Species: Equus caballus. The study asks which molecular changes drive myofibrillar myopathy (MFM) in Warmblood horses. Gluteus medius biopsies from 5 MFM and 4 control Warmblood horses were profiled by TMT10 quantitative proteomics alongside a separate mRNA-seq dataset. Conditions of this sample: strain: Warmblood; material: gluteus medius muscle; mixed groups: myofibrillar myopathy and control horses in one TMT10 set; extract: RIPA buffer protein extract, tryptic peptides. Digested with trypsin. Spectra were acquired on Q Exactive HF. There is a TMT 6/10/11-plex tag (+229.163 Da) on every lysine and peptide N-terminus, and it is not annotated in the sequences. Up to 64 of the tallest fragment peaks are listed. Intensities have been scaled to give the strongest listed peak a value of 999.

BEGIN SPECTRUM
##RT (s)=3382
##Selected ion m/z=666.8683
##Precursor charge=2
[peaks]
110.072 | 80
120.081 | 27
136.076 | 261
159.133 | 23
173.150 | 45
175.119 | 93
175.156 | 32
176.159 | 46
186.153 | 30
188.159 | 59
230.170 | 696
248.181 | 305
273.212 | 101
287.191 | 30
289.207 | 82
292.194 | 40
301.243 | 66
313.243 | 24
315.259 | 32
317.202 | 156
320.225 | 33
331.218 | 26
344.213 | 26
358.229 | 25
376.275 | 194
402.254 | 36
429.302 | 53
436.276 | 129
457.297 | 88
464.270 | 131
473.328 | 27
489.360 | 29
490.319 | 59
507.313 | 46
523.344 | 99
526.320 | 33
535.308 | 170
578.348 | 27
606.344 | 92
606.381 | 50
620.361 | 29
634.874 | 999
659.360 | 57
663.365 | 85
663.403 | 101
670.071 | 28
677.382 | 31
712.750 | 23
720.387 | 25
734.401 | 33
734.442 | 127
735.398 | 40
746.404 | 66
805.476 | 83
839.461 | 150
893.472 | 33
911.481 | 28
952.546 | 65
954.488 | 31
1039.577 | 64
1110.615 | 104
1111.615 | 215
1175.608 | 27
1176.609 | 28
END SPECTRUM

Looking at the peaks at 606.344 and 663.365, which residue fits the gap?
Subtraction gives 57.021, which matches the residue mass of glycine (G) (57.021).

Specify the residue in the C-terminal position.
Lysine (K)

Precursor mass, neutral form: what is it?
That works out to 1331.722 Da: (m/z − 1.00728) × 2.

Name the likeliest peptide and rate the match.
SFAAGM(ox)FK - firm

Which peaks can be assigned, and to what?
120.081 -> immonium F | 230.170 -> tag ion | 289.207 -> a(1) | 317.202 -> b(1) | 376.275 -> y(1) | 436.276 -> a(2) | 464.270 -> b(2) | 507.313 -> a(3) | 523.344 -> y(2) | 535.308 -> b(3) | 578.348 -> a(4) | 606.344 -> b(4) | 606.381 -> y(3)-CH4SO | 634.874 -> p-CH4SO²⁺ | 663.365 -> b(5) | 663.403 -> y(4)-CH4SO | 734.442 -> y(5)-CH4SO | 746.404 -> b(6)-CH4SO | 805.476 -> y(6)-CH4SO | 893.472 -> b(7)-CH4SO | 952.546 -> y(7)-CH4SO

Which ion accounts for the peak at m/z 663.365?
Assignment for m/z 663.365: b(5), i.e. the first 5 residues (SFAAG), charge 1+.

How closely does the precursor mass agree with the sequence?
Calculated m/z 666.8729 implies an error of -7.0 ppm.